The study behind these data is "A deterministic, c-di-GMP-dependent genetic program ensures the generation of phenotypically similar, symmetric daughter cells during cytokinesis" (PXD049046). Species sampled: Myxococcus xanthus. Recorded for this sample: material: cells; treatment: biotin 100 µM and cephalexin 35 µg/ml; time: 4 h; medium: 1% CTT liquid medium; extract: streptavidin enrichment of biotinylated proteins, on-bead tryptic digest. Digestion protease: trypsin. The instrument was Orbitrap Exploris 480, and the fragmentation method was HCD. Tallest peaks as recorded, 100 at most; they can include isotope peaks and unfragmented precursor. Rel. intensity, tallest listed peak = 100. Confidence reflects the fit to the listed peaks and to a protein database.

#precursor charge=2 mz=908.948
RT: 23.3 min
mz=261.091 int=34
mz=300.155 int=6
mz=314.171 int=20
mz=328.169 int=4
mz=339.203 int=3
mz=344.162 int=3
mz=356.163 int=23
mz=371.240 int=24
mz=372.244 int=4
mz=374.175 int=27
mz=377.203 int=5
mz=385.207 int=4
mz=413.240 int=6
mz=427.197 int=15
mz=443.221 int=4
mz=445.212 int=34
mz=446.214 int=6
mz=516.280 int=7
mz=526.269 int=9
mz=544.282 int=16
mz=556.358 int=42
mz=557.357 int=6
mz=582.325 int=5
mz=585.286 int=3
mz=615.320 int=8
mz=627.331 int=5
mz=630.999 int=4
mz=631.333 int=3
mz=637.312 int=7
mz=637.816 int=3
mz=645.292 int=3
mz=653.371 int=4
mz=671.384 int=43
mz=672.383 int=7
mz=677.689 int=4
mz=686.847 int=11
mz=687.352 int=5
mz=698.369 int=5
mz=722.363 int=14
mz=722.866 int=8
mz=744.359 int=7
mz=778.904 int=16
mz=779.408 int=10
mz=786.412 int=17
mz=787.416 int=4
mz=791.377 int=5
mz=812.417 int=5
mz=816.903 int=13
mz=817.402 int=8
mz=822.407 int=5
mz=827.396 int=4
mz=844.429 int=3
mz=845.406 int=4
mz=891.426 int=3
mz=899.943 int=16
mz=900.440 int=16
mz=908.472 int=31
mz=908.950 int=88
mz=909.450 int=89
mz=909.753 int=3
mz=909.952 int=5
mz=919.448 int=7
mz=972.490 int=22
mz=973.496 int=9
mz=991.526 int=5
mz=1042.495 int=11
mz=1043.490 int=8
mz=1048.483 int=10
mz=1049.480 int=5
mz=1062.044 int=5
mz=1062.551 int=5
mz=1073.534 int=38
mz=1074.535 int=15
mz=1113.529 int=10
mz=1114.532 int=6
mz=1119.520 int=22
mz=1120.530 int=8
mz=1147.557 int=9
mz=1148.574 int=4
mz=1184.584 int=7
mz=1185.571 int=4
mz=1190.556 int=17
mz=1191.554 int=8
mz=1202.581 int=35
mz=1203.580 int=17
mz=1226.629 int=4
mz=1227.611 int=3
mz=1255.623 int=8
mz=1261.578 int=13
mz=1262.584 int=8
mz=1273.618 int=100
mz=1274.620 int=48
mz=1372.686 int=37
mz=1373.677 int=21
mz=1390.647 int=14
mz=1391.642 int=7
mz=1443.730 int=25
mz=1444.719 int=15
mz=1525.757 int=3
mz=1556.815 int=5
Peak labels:
  314.171 b3
  377.203 y3
  627.331 b6
  698.369 b7
  791.377 y7
  899.943 parent-H2O^2
  900.440 parent-H2O^2 iso1
  908.950 parent^2
  909.450 parent^2 iso1
  909.952 parent^2 iso2
  919.448 y8
  1048.483 y9
  1049.480 y9 iso1
  1119.520 y10
  1120.530 y10 iso1
  1190.556 y11
  1191.554 y11 iso1
  1261.578 y12
  1262.584 y12 iso1
  1390.647 y13
  1391.642 y13 iso1
Proposed peptides:
- AELLEAAAEQDDALTEK, 90%
Modified residues: none
Molecular formula: C76H125N19O32
Monoisotopic mass: 1815.8738 Da
Matched intensity: 27%
Cleavages seen: 9 of 16
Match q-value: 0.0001
Protein match: Elongation factor G 2 (fusA2, Q1D777)
Protein positions: 217-233
Protein's organism: Myxococcus xanthus
Measured neutral mass: 1815.881 Da
Likely also present: EMLAVAETWDNGKPVR/2 at m/z 908.46, with b2 261.091, y3 371.240, b3 374.175, b4 445.212, b5 544.282, y5 556.358, b6 615.320, b7 744.359, b8 845.406